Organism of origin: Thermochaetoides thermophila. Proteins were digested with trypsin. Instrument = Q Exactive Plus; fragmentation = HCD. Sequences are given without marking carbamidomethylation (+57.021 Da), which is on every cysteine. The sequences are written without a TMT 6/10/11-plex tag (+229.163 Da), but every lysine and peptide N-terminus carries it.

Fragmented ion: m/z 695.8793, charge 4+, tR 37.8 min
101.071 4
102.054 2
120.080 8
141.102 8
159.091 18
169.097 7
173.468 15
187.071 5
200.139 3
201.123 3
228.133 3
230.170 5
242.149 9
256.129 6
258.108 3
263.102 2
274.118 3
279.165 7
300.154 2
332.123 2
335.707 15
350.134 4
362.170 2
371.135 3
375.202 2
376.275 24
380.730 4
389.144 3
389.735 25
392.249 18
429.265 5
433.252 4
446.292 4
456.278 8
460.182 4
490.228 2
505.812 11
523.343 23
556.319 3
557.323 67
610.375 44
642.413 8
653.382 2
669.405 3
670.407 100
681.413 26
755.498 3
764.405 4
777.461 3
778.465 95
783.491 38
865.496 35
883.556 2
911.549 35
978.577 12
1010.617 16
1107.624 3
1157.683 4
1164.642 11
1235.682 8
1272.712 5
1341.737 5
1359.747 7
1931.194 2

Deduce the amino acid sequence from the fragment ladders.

Taking the precursor at m/z 695.8793 with its charge of 4+, we get a neutral mass of 2779.488 Da.

From a start of water plus a proton (19.018), the y ions read from the C-terminal end:
y1 376.275: +357.257 = K(+229.16)
y2 523.343: +147.068 = F
y3 610.375: +87.032 = S
y4 681.413: +71.038 = A
y5 778.465: +97.052 = P
y6 865.496: +87.031 = S
y7 978.577: +113.081 = L/I
y8 1107.624: +129.047 = E
y9 1164.642: +57.018 = G
y10 1235.682: +71.040 = A
Taking the last y ion from MH+ leaves 1544.81 = an unresolved gap

The b ladder begins at 1.007 (a proton) and is read from the N-terminus:
b ion 429.265: +428.258 = a gap, perhaps A + Q, after taking off the terminal +229.16
b ion 557.323: +128.058 = Q
b ion 670.407: +113.084 = L/I
b ion 783.491: +113.084 = L/I
b ion 911.549: +128.058 = Q
b ion 1010.617: +99.068 = V
b ion 1157.683: +147.066 = F
b ion 1272.712: +115.029 = D
b ion 1359.747: +87.035 = S

The complement of y 1235.682 lies 186.07 from b 1359.747: W

Partial sequence: [gap 428.258]QLLQVFDSWAGELSPASFK. Any L could be I.

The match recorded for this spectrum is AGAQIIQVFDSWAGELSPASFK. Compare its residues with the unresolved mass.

428.258 = [TMT6plex]-AGA (calculated 428.259)
The peptide's calculated mass is 2779.495 Da.

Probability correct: 99%
Fragment ions: 376.275 y(1); 523.343 y(2); 610.375 y(3); 681.413 y(4); 778.465 y(5); 389.735 y(5)^2+; 865.496 y(6); 433.252 y(6)^2+; 978.577 y(7); 1107.624 y(8); 1164.642 y(9); 1235.682 y(10); 429.265 b(3); 557.323 b(4); 670.407 b(5); 783.491 b(6); 911.549 b(7); 1010.617 b(8); 1157.683 b(9); 1272.712 b(10); 1359.747 b(11); 380.730 y(5)-18^2+; 653.382 b(5)-17; 1341.737 b(11)-18; 642.413 a(5); 755.498 a(6); 883.556 a(7); 141.102 int. PA-28; 169.097 int. PA; 187.071 int. GE; 200.139 int. QV-28; 201.123 int. LS; 228.133 int. QV; 242.149 int. QI; 256.129 int. SPA; 258.108 int. AGE; 263.102 int. FD; 274.118 int. SW; 300.154 int. GEL; 332.123 int. FDS-18; 350.134 int. FDS; 362.170 int. VFD; 371.135 int. DSW-18; 375.202 int. QVF; 389.144 int. DSW; 460.182 int. DSWA; 490.228 int. QVFD; 101.071 immonium Q; 102.054 immonium E; 120.080 immonium F; 159.091 immonium W; 230.170 tag ion